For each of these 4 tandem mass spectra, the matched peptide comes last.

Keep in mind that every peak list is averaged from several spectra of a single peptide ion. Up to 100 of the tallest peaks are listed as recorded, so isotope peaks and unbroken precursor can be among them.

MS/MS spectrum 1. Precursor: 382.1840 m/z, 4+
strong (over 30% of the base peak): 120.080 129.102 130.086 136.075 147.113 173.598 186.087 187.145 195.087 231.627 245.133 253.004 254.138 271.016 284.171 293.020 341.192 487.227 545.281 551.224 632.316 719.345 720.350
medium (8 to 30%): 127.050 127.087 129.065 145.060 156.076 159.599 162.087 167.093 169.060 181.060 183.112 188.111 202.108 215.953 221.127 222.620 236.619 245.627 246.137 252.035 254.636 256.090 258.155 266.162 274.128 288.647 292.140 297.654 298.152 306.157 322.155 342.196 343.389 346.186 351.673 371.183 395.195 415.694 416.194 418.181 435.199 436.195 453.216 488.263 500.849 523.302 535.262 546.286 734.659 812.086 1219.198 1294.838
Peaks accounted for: 147.113: y1 +K | 284.171: y2 +H | 341.192: y3 +G | 488.263: y4 +F | 545.281: y5 +G | 632.316: y6 +S | 719.345: y7 +S | 292.140: b3 +GPH | 436.195: b5 +GS | 535.262: b6 +V | 129.102: y1-H2O | 130.086: y1-NH3 | 266.162: y2-H2O | 415.694: y8-NH3^2 | 487.227: y10-H2O^2 | 274.128: b3-H2O | 418.181: b5-H2O | 127.087: a2 | 120.080: immonium F | 342.196: y3 13C | 416.194: y8-NH3^2 13C | 546.286: y5 13C | 720.350: y7 13C
Putative peptide: GPHGSVSGQSSGFGHK [0.99]

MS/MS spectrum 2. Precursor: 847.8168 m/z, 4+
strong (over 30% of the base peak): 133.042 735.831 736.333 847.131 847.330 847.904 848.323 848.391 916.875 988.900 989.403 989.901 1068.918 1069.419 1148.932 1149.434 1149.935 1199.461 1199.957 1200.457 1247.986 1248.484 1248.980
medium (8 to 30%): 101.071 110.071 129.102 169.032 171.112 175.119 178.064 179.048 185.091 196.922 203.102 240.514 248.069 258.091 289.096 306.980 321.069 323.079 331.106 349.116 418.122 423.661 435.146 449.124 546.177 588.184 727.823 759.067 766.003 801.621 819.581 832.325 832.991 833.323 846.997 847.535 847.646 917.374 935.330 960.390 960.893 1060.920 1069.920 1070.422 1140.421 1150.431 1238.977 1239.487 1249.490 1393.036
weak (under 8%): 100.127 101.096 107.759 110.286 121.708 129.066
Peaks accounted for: 175.119: y1 +R | 735.831: y12^2 | 916.875: y15^2 +SC[+57.0215]D | 960.390: y16^2 +S | 988.900: y17^2 +G | 1068.918: y18^2 +C[+57.0215] | 1148.932: y19^2 +C[+57.0215] | 1199.461: y20^2 +T | 1247.986: y21^2 +P | 832.325: y21^3 | 248.069: b2 +C[+57.0215]S | 349.116: b3 +T | 1140.421: y19-NH3^2 | 1238.977: y21-H2O^2 | 331.106: b3-H2O | 588.184: b5-H2O | 133.042: a1 | 258.091: PC[+57.0215] internal | 289.096: C[+57.0215]Q internal | 321.069: C[+57.0215]C[+57.0215] internal | 418.122: PC[+57.0215]C[+57.0215] internal | 449.124: C[+57.0215]C[+57.0215]Q internal | 546.177: PC[+57.0215]C[+57.0215]Q internal | 101.071: immonium Q | 736.333: y12^2 13C | 917.374: y15^2 13C | 960.893: y16^2 13C | 989.403: y17^2 13C | 989.901: y17^2 13C2 | 1069.419: y18^2 13C | 1069.920: y18^2 13C2 | 1070.422: y18^2 13C3 | 1149.434: y19^2 13C | 1149.935: y19^2 13C2 | 1150.431: y19^2 13C3 | 1199.957: y20^2 13C | 1200.457: y20^2 13C2 | 1239.487: y21-H2O^2 13C | 1248.484: y21^2 13C | 1248.980: y21^2 13C2 | 1249.490: y21^2 13C3
Putative peptide: C[+57.0215]STPC[+57.0215]C[+57.0215]QPTC[+57.0215]C[+57.0215]GSSC[+57.0215]DQSSSC[+57.0215]APVYC[+57.0215]RR [0.90]

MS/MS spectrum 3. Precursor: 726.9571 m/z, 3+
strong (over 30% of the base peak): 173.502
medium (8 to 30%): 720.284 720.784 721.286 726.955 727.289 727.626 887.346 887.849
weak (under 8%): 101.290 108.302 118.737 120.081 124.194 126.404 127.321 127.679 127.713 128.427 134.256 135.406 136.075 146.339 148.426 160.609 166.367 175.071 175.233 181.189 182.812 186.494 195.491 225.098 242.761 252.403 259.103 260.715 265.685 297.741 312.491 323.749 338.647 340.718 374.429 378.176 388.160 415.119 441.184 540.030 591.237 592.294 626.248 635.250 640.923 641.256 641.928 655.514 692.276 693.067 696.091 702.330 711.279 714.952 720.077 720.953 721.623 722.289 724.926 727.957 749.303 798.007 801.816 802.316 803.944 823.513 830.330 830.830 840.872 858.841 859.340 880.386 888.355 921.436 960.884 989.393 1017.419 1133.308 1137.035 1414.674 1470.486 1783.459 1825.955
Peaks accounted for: 441.184: y6 | 692.276: y9 +GGH | 749.303: y10 +G | 591.237: y16^2 | 720.284: y20^2 | 801.816: y21^2 +Y | 830.330: y22^2 +G | 858.841: y23^2 +G | 887.346: y24^2 +G | 960.884: y25^2 +F | 259.103: b4 | 711.279: y20-H2O^2 | 388.160: b5-H2O | 720.953: p-H2O^3 | 726.955: p^3 | 120.081: immonium F | 136.075: immonium Y | 720.784: y20^2 13C | 721.286: y20^2 13C2 | 727.289: p^3 13C | 727.626: p^3 13C2 | 727.957: p^3 13C3 | 802.316: y21^2 13C | 830.830: y22^2 13C | 859.340: y23^2 13C | 887.849: y24^2 13C | 888.355: y24^2 13C2
Putative peptide: GGGSFGGGYGGGSSGGGSSGGGHGGGHGG [0.90]

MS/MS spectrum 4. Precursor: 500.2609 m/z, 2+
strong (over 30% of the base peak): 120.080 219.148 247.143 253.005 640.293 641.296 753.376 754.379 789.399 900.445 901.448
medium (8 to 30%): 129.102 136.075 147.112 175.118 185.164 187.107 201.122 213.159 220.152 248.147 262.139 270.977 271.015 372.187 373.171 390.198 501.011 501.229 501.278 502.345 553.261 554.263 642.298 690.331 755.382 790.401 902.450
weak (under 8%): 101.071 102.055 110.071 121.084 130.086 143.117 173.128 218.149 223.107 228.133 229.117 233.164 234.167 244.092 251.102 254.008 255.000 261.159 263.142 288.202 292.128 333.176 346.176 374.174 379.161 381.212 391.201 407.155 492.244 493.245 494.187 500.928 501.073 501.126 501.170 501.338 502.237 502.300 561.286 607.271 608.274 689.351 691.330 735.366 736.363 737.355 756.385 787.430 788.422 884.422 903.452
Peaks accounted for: 147.112: y1 +K | 262.139: y2 +D | 390.198: y3 +Q | 553.261: y4 +Y | 640.293: y5 +S | 753.376: y6 +L | 900.445: y7 +F | 247.143: b2 +VF | 129.102: y1-H2O | 130.086: y1-NH3 | 372.187: y3-H2O | 373.171: y3-NH3 | 735.366: y6-H2O | 219.148: a2 | 173.128: LS-CO internal | 201.122: LS internal | 223.107: SY-CO internal | 233.164: FL-CO internal | 244.092: QD internal | 251.102: SY internal | 261.159: FL internal | 292.128: YQ internal | 379.161: SYQ internal | 407.155: YQD internal | 492.244: LSYQ internal | 494.187: SYQD internal | 101.071: immonium Q | 120.080: immonium F | 136.075: immonium Y | 121.084: immonium F 13C | 220.152: a2 13C | 234.167: FL-CO internal 13C | 248.147: b2 13C | 263.142: y2 13C | 374.174: y3-NH3 13C | 391.201: y3 13C | 554.263: y4 13C | 641.296: y5 13C | 642.298: y5 13C2 | 754.379: y6 13C | 755.382: y6 13C2 | 756.385: y6 13C3
Putative peptide: VFLSYQDK [0.99]

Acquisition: Sample origin: Homo sapiens. MS/MS fragmentation: HCD.